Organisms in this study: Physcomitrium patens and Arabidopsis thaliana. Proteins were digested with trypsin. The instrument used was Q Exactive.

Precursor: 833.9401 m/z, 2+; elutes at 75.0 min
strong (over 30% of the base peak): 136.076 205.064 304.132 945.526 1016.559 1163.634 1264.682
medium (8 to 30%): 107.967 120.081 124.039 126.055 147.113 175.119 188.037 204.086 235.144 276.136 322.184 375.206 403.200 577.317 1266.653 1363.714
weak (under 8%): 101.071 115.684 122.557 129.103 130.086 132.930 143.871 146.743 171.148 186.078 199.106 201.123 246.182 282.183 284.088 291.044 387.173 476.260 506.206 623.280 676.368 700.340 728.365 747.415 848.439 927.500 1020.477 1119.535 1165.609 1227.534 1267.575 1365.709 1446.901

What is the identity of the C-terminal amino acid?
Lysine (K).

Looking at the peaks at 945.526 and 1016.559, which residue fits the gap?
It works out to 71.033, which fits alanine (A) (residue mass 71.037).

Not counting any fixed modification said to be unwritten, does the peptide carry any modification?
Yes. What should be reported: oxidation on M2.

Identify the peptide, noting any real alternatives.
GM(ox)VVTFAPTGLTTEVK (99%)

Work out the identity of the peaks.
120.081 -> imm(F), 129.103 -> y1-H2O+, 130.086 -> y1-NH3+, 147.113 -> y1+, 199.106 -> internal-PT, 201.123 -> internal-VT, 205.064 -> b2+, 246.182 -> y2+, 276.136 -> a3+, 304.132 -> b3+, 375.206 -> a4+, 403.200 -> b4+, 577.317 -> y5+, 747.415 -> y7+, 945.526 -> y9+, 1016.559 -> y10+, 1163.634 -> y11+, 1264.682 -> y12+

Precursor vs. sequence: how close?
Against the calculated m/z of 833.9397, the error is +0.5 ppm.

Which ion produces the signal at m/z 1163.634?
The annotation at m/z 1163.634 is y11+, which stands for the last 11 residues (FAPTGLTTEVK), charge 1+.